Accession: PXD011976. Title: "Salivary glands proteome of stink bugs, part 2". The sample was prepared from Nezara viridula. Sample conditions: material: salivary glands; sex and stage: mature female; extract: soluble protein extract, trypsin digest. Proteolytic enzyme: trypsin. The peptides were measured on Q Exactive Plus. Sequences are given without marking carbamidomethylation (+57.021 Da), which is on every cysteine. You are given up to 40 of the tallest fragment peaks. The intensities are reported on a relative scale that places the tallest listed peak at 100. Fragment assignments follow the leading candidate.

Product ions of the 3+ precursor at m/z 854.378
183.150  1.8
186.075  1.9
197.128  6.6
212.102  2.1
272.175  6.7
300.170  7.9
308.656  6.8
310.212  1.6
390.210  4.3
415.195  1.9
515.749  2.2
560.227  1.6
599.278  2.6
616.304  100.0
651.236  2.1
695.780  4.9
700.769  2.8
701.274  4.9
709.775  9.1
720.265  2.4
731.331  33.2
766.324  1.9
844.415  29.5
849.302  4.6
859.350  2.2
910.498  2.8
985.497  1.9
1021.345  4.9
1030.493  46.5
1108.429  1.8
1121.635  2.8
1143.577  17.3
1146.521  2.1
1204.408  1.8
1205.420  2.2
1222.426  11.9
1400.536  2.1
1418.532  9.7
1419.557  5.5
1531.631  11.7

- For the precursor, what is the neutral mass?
  First m/z − 1.00728, then × 3: 2560.112 Da.

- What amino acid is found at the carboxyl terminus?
  Arginine [R].

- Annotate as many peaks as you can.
  m/z 390.21: y3
m/z 616.30: y5
m/z 308.66: y5^2
m/z 731.33: y6
m/z 844.42: y7
m/z 1030.49: y8
m/z 515.75: y8^2
m/z 1143.58: y9
m/z 560.23: b5
m/z 720.27: b6
m/z 849.30: b7
m/z 1021.35: b9
m/z 1222.43: b12
m/z 709.78: b14^2
m/z 1531.63: b15
m/z 766.32: b15^2
m/z 859.35: b16^2
m/z 599.28: y5-NH3
m/z 1204.41: b12-H2O
m/z 651.24: b13-H2O^2
m/z 1400.54: b14-H2O
m/z 700.77: b14-H2O^2
m/z 197.13: internal-PV
m/z 212.10: internal-GGP
m/z 272.18: internal-IW-CO
m/z 300.17: internal-IW
m/z 310.21: internal-PVI
m/z 415.20: internal-WLD
m/z 1205.42: b12-H2O+i

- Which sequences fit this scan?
  DNKDSCEGDSGGPVIWLDPETNR
Estimated confidence: 99%